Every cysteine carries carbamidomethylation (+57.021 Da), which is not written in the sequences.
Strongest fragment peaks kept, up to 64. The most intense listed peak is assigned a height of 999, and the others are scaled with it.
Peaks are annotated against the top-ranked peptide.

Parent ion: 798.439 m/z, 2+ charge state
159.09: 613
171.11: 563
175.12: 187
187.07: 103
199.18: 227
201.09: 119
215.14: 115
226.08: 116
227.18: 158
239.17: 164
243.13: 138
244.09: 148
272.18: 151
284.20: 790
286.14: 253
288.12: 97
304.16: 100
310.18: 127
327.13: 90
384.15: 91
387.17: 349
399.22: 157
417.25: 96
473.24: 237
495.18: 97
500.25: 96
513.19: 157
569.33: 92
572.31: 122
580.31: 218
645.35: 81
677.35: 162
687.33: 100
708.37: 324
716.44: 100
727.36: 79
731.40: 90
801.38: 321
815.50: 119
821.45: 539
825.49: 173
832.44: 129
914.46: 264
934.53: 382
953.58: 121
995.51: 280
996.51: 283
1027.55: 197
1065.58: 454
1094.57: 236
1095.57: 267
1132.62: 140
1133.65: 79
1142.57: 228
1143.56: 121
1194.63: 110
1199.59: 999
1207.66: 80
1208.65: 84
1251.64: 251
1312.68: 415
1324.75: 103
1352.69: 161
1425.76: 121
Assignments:
y2 +YK 310.18
y3 +Y 473.24
y4 +V 572.31
y5 +D 687.33
y6 +N 801.38
y7 +I 914.46
y8 +L 1027.55
y9 +D 1142.57
y10 +G 1199.59
y11 +L 1312.68
y12 +I 1425.76
b2 +AV 171.11
b3 +I 284.20
b6 +LGD 569.33
internal LGD 286.14
internal ILGD 399.22
Sequence: AVILGDLINDVYYK [high]
PTMs: none | Molecular formula: C75H118N16O22 | Theoretical neutral mass: 1594.8607 Da | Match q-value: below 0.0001 | From protein: Activator of (R)-2-hydroxyglutaryl-CoA dehydratase (aq_276, O66632) | Location: 144-157 | Observed mass: 1594.863 Da | Residues the ladder does not order: A1-V2, Y13-K14
Looks chimeric with: ENTGEMLLQYLER, charge 2, m/z 798.39; its peaks: y1 175.12, b2 244.09, y2 304.16, y3 417.25, y4 580.31, y5 708.37, y6 821.45, y7 934.53, y8 1065.58, y9 1194.63, y10 1251.64, y11 1352.69

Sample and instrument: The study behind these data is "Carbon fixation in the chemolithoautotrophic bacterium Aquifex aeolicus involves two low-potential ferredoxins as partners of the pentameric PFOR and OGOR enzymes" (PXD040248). The sample originates from Aquifex aeolicus. Recorded for this sample: strain: VF5; material: cells; medium: SME mineral medium with thiosulfate under H2/CO2; time: late exponential phase; extract: total protein extract (5% SDS), S-Trap digestion. Proteolysis was carried out with trypsin. Instrument: Q Exactive, HCD.